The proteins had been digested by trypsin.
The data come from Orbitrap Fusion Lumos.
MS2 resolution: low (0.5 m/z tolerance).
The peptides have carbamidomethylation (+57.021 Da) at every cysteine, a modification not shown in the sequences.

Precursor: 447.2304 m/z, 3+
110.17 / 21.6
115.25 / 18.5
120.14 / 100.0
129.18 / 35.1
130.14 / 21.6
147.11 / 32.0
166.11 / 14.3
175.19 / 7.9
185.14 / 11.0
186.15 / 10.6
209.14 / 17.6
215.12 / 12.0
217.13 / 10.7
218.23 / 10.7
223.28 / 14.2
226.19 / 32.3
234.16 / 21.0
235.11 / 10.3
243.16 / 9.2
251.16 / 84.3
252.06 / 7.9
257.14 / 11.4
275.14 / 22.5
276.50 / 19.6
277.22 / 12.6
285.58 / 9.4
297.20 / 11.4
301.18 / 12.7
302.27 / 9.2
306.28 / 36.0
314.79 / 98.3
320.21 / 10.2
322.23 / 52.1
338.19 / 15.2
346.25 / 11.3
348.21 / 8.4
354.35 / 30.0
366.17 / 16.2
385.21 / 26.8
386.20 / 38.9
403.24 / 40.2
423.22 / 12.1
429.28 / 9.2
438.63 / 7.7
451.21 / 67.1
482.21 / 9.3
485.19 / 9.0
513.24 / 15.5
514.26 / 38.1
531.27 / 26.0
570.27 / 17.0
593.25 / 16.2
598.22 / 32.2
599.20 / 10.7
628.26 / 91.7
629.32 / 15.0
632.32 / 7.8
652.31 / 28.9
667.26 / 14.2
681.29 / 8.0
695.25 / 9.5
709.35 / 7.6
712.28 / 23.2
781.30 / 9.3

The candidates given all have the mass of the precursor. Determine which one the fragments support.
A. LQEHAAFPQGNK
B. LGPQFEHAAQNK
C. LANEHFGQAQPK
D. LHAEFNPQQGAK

LHAEFNPQQGAK, labeled D. Series b and y, matched ions: 3 for A, 2 for B, 8 for C and 13 for D.

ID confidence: confident, 99%
Matched peaks: 120.14 imm F, 314.79 y6++, 628.26 y6, 251.16 b2, 451.21 b4, 322.23 b3, 403.24 y4, 386.20 y4-NH3, 514.26 y5-NH3, 226.19 b4++, 598.22 b5, 147.11 y1, 385.21 y4-H2O, 531.27 y5, 712.28 b6, 275.14 y3, 570.27 a5, 513.24 y5-H2O, 629.32 y6 isotope, 423.22 a4, 257.14 y3-H2O, 599.20 b5 isotope